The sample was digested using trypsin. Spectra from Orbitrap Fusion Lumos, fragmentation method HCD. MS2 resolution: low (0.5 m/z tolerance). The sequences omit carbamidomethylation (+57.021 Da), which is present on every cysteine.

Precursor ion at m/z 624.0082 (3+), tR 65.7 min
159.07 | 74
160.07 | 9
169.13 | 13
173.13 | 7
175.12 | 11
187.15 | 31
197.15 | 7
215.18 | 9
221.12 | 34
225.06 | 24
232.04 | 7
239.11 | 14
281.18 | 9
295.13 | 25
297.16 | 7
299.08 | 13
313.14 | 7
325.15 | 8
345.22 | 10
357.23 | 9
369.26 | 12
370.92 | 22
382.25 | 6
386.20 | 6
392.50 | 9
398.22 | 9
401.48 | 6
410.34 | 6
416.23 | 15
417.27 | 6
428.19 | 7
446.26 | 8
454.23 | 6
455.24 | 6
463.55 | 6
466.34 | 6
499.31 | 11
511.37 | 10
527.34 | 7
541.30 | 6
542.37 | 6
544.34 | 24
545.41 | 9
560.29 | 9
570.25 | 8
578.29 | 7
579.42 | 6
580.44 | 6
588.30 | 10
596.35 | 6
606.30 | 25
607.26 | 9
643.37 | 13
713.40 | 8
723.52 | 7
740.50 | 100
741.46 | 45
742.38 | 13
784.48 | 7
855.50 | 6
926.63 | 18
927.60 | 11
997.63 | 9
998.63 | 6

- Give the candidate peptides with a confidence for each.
  TICALATAAAWPVQGLAR [secure]

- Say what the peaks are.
  740.50 (y(7)); 159.07 (W immonium); 741.46 (y(7) isotope); 187.15 (a(2)); 544.34 (y(5)); 370.92 (y(7)^2); 926.63 (y(8)); 416.23 (y(4)); 643.37 (y(6)); 175.12 (y(1)); 499.31 (y(9)^2); 927.60 (y(8) isotope); 215.18 (b(2)); 398.22 (y(4)-H2O); 545.41 (y(5) isotope); 997.63 (y(9)); 446.26 (b(4)); 570.25 (y(11)^2); 197.15 (b(2)-H2O); 723.52 (y(7)-NH3); 527.34 (y(5)-NH3); 784.48 (b(8)-H2O); 541.30 (b(5)-H2O); 855.50 (b(9)-H2O); 998.63 (y(9) isotope); 417.27 (y(4) isotope)

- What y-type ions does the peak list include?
  y1, y4, y5, y6, y7, y8, y9 and y11.

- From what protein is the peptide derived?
  NADH dehydrogenase [ubiquinone] flavoprotein 1, mitochondrial (Tb05.29K2.470, Q57VW8), residues 424 to 441 (shared; other genes: 1).

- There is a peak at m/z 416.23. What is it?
  m/z 416.23 is y(4): the last 4 residues (GLAR), charge 1+.